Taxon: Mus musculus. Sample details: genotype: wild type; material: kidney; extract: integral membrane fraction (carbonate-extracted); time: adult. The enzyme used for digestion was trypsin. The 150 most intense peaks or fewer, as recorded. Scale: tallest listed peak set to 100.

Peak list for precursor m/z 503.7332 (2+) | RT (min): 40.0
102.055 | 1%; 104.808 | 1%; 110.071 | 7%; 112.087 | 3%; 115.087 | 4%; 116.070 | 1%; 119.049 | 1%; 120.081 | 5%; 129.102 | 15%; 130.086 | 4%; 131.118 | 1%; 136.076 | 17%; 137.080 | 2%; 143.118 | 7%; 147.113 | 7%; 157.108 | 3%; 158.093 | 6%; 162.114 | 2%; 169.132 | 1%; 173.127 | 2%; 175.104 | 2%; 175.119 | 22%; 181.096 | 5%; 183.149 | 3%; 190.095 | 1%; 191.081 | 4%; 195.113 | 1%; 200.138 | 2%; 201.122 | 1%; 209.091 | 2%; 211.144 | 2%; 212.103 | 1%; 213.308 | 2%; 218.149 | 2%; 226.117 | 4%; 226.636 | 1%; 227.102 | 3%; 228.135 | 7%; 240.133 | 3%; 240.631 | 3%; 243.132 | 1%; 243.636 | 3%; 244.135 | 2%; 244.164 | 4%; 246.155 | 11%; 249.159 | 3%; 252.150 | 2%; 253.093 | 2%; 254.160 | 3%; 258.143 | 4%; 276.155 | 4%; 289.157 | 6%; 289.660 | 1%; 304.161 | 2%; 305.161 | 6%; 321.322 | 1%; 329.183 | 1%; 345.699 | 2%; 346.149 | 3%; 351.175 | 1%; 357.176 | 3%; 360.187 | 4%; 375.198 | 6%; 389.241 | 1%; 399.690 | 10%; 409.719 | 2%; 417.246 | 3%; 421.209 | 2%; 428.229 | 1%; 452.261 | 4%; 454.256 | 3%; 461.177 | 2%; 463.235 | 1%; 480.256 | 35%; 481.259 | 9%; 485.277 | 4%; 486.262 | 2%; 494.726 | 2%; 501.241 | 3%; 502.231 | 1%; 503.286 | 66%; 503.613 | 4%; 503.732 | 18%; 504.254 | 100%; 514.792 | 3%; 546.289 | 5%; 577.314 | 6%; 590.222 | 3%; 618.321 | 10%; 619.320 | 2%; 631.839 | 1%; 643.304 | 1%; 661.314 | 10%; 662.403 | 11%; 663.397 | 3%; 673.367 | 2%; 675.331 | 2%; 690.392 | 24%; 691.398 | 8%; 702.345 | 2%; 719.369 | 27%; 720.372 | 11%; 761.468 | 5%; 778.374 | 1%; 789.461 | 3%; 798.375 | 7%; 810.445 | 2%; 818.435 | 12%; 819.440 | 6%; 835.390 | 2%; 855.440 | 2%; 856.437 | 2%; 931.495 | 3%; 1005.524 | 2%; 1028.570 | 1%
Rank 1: [-17.0265]-QPHDELER, 0.99
Formula: C42H63N13O16
Calculated monoisotopic mass: 1005.4516 Da
Precursor mass error: +0.3 ppm
Share of listed intensity explained: 17%
Backbone bonds with an ion: 6 of 7
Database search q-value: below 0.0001
From protein: Endosomal/lysosomal proton channel TMEM175 (Tmem175, Q9CXY1)
Species: Mus musculus
Neutral mass: 1005.452 Da
Identified fragments:
imm(E) 102.055
imm(H) 110.071
imm(R-NH3) 112.087
y1-H2O 157.108
y1-NH3 158.093
y1 175.119
a2 181.096
b2-H2O 191.081
b2 209.091
y2 304.161
b3 346.149
y6++ 399.690
y3 417.246
b4 461.177
precursor-H2O++ 494.726
precursor++ 503.732
y4 546.289
b5 590.222
y5-H2O 643.304
y5 661.314
y6 798.375
Probably co-isolated: RPPEPLVTDKEAR [z=3] - y2 246.155, b2 254.160, y3 375.198, b4 480.256, y5 618.321, b6 690.392, y6 719.369, b7 789.461, y7 818.435, y9 1028.570